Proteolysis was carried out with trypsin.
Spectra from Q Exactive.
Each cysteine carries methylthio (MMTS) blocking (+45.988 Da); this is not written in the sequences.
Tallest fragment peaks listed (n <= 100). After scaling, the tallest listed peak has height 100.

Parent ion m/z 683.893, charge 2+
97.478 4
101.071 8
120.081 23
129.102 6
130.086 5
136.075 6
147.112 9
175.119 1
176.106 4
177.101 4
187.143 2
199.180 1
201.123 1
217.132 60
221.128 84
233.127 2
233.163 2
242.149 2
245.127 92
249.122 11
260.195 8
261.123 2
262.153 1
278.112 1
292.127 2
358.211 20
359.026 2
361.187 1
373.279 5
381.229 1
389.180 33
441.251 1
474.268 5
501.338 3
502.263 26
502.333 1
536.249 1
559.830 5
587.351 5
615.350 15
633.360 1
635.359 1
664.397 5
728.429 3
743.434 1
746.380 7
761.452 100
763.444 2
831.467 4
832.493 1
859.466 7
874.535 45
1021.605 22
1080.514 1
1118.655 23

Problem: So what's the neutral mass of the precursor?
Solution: The value is 1365.771 Da, the product of (m/z − 1.00728) and 2.

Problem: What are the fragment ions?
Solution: 147.112 y1+ +K; 260.195 y2+ +L; 373.279 y3+ +I; 501.338 y4+ +Q; 664.397 y5+ +Y; 761.452 y6+ +P; 381.229 y6++; 874.535 y7+ +L; 1021.605 y8+ +F; 1118.655 y9+ +P; 559.830 y9++; 633.360 y10++ +F; 249.122 b2+ +TF; 129.102 y1-H2O+; 130.086 y1-NH3+; 221.128 a2+; 217.132 internal FP-CO; 233.127 internal PY-CO; 242.149 internal QI; 245.127 internal FP; 261.123 internal PY; 292.127 internal YQ; 358.211 internal PFL; 389.180 internal PYQ; 502.263 internal LPYQ; 615.350 internal PYQIL; 746.380 internal PFLPYQ; 101.071 imm. Q; 120.081 imm. F; 136.075 imm. Y

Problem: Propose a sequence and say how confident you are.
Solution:
1. TFPFLPYQILK [99%]

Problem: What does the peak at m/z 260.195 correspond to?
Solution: The m/z 260.195 peak is y2+, meaning the last 2 residues (LK), charge 1+.

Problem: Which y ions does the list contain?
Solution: y1, y2, y3, y4, y5, y6, y7, y8, y9 and y10.

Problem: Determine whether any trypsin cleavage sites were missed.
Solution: The peptide contains none.

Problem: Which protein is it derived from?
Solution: Delta(24(24(1)))-sterol reductase ERG4 (ERG4, P25340), residues 369 to 379.